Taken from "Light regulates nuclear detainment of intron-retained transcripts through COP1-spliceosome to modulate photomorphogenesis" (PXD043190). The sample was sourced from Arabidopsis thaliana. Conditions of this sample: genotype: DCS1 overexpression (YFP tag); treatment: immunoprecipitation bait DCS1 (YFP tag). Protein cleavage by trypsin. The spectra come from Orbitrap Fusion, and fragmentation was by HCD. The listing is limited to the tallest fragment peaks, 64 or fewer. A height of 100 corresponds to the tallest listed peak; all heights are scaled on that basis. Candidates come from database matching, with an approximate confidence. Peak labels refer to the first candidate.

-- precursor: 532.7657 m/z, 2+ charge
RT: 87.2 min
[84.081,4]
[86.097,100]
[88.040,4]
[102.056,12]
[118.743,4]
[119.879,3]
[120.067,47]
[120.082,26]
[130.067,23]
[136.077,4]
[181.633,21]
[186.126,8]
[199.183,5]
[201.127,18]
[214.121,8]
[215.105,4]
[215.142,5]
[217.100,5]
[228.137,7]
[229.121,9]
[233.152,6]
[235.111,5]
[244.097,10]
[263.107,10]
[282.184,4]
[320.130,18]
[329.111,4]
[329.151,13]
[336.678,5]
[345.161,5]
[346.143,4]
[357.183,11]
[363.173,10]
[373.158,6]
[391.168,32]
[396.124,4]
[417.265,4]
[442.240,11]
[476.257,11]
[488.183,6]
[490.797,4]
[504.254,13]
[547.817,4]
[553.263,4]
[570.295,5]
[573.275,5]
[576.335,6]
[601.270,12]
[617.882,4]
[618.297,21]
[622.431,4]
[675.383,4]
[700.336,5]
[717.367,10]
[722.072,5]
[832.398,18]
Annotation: imm L/I at 86.097; y1 at 120.067; b4 at 391.168; imm F at 120.082; b6 at 618.297; internal DI-CO at 201.127; b3 at 320.130; b8 at 832.398; b5 at 504.254; internal NVD at 329.151; y1-H2O at 102.056; b6-NH3 at 601.270; internal DGAI at 357.183; a5 at 476.257; b7 at 717.367; b2 at 263.107; a4 at 363.173; internal DGA at 244.097; internal DI at 229.121; internal NV-CO at 186.126; internal NV at 214.121; internal IN at 228.137; y2 at 233.152; b4-H2O at 373.158; y2-H2O at 215.142; b7-NH3 at 700.336; a2 at 235.111; imm D at 88.040; internal VD at 215.105
First choice: FDGAINVDIT
Probability correct: 99%
Modifications: none
Calculated mass: 1063.5186 Da
Precursor error: -1.6 ppm
Specificity: one end was not made by the enzyme
Stretches of unproven order: F1-D2